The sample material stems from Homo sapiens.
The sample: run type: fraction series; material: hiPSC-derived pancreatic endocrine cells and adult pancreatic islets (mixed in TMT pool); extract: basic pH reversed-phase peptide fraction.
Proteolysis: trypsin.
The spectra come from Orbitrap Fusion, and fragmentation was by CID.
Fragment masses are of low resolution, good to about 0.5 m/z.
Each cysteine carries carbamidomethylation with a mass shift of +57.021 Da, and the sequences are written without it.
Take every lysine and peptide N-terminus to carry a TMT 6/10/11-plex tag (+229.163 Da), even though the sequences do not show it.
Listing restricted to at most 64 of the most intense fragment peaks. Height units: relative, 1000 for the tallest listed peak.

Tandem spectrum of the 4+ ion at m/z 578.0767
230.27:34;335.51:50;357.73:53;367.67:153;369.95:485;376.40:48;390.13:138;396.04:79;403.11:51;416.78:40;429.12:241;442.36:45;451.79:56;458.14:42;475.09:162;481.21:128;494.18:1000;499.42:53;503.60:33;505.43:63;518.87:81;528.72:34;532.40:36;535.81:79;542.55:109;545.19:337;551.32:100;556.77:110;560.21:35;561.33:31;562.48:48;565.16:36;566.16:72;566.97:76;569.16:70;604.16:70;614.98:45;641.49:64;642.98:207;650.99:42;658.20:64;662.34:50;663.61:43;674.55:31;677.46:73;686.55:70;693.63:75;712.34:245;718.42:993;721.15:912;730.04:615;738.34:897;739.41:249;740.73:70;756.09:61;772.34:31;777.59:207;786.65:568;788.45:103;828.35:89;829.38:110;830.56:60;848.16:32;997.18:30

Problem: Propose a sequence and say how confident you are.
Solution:
#1 DGKEVTPVSSIPVETHR (99%)

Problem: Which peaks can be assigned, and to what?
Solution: y6^2 = 369.95, b5^2 = 494.18, y4 = 542.55, b6^2 = 545.19, y5 = 641.49, b8^2 = 642.98, b9^2 = 686.55, b10-H2O^2 = 721.15, b10^2 = 730.04, y6 = 738.34, y6+i = 739.41, b11-H2O^2 = 777.59, b11^2 = 786.65